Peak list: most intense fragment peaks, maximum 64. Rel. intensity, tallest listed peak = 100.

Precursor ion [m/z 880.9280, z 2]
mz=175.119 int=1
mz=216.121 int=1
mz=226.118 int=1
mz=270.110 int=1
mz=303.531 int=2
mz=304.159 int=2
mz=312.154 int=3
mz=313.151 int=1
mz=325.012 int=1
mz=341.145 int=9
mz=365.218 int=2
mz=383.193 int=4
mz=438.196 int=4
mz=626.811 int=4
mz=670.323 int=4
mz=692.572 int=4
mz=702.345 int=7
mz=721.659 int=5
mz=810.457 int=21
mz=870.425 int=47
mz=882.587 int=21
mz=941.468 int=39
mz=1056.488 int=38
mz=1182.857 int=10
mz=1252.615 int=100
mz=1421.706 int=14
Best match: [Gln->pyro-Glu]-QSAAPAPVDAPAPTAEER (confidence 99%)
Mods: cyclisation to pyroglutamate on the N-terminus
Formula: C75H117N21O28
Calculated monoisotopic mass: 1759.8377 Da
Explained intensity: 76%
Backbone bonds with an ion: 10 of 17
Protein: RNA-binding protein NOB1 (CHLRE_01g031750v5, A0A2K3E6R8)
Protein's organism: Chlamydomonas reinhardtii
Neutral mass: 1759.841 Da
Order taken from the database: Q1-A3, P7-V8, P11-A12, P13-E16
Marked peaks:
| m/z | ion |
|---|---|
| 175.119 | y1 |
| 270.110 | b3 |
| 304.159 | y2 |
| 312.154 | internal-PVD |
| 313.151 | a4 |
| 341.145 | b4 |
| 365.218 | internal-PAPV |
| 383.193 | internal-APVD |
| 438.196 | b5 |
| 626.811 | y12++ |
| 702.345 | y6 |
| 870.425 | y8 |
| 941.468 | y9 |
| 1056.488 | y10 |
| 1252.615 | y12 |

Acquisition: Source species: Chlamydomonas reinhardtii. Sample details: material: cells, membrane-enriched pellet; treatment: control (UV-B blocked); time: 16 h; medium: High Salt Medium. Protein cleavage by trypsin. What were the spectra measured on? Q Exactive HF.